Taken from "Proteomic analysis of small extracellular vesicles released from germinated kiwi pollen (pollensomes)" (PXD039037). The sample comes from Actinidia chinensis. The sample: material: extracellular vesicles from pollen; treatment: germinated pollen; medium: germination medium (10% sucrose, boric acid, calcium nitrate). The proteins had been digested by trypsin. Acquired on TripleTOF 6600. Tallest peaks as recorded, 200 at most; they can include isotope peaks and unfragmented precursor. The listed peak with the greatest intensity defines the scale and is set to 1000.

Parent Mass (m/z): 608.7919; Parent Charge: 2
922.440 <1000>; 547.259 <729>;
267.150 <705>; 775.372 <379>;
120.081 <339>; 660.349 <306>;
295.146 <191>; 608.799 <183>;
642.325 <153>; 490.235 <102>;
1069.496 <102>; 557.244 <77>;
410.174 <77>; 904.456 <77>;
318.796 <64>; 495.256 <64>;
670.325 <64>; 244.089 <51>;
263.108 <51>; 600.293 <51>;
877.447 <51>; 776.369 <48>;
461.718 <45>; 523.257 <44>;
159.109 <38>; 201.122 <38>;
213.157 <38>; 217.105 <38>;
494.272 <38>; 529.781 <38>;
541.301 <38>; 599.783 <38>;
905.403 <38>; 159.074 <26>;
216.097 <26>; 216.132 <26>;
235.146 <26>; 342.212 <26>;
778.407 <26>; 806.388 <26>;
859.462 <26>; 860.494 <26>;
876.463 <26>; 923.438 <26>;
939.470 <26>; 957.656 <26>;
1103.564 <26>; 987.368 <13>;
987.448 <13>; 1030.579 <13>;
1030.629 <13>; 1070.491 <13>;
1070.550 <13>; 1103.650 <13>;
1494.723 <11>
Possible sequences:
- FFFDLGSNNR | 0.99
Modifications: none; Chemical formula: C56H77N15O16; Calculated monoisotopic mass: 1215.5673 Da; Error: +1.6 ppm; Protein match: Transcription factor Pur-alpha like (CEY00_Acc32562, A0A2R6P8F8); Location: 219-228; Organism: Actinidia chinensis; Precursor neutral mass: 1215.569 Da
Fragment ions: 120.081 immonium F, 267.150 a2, 295.146 b2, 410.174 internal FFD, 461.718 y8^2, 490.235 y4, 523.257 internal FFDL, 547.259 y5, 557.244 b4, 599.783 precursor-H2O^2, 642.325 y6-H2O, 660.349 y6, 670.325 b5, 775.372 y7, 776.369 y7 isotope, 905.403 y8-NH3, 922.440 y8, 923.438 y8 isotope, 1069.496 y9, 1070.491 y9 isotope